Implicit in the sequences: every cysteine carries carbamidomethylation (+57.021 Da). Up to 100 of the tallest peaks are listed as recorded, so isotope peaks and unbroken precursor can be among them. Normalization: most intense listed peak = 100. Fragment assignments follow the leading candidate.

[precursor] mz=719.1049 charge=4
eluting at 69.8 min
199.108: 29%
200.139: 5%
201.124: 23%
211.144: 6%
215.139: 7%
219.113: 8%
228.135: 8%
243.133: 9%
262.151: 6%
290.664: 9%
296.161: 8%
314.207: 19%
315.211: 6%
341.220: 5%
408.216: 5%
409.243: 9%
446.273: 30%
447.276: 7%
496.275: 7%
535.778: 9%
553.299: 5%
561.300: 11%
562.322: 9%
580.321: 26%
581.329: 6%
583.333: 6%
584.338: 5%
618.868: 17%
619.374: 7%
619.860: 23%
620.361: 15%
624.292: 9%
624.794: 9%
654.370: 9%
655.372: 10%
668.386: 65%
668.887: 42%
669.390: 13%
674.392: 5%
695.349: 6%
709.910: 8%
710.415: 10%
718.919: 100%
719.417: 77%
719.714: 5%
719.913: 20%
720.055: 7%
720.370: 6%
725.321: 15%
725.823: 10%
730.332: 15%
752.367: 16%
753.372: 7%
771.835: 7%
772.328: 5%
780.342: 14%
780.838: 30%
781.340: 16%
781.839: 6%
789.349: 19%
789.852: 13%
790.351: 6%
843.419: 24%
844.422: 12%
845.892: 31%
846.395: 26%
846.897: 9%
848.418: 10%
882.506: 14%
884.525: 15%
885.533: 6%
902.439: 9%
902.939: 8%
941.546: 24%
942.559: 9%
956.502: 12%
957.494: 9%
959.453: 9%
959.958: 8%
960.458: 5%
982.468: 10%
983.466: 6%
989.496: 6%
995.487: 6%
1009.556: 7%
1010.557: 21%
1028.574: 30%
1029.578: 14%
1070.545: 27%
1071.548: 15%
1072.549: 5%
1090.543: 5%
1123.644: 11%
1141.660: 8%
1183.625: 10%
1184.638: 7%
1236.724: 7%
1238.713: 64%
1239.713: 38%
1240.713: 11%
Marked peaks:
mz,ion
845.89,y15^2
780.84,y14-NH3^2
1070.55,b10
580.32,y5
846.40,y15^2+i
843.42,b8
789.35,y14^2
752.37,y7
781.34,y14-NH3^2+i
725.32,y13^2
1071.55,b10+i
730.33,b7
780.34,y14-H2O^2
789.85,y14^2+i
844.42,b8+i
956.50,b9
1183.63,b11
725.82,y13^2+i
982.47,y9
959.45,y17^2
846.90,y15^2+2i
902.44,y16^2
624.29,y11^2
535.78,b10^2
290.66,y5^2
624.79,y11^2+i
959.96,y17^2+i
902.94,y16^2+i
219.11,b2
753.37,y7+i
1184.64,b11+i
781.84,y14-NH3^2+2i
581.33,y5+i
983.47,y9+i
695.35,y6
790.35,y14^2+2i
262.15,y4^2
960.46,y17^2+2i
341.22,ILN internal
1072.55,b10+2i
Possible sequences:
1. FAVSHGMILNLLQSDHQTEGN(deam)GGYKR [0.99]
Modifications: deamidation on N21; Chemical formula: C124H193N37O40S; Mass error: -0.7 ppm; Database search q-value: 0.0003; Taxon: Myxococcus xanthus; Neutral mass: 2872.390 Da

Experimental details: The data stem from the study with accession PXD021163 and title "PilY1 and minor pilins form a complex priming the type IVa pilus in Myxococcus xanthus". The sample analysed here came from Myxococcus xanthus DK 1622. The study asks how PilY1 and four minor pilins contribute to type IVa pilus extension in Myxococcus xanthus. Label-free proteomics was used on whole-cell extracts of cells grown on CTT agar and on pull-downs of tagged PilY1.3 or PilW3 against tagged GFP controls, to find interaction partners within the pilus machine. Conditions of this sample: strain: DK1622 derivative. The proteins underwent trypsin digestion. Data acquired on Q Exactive.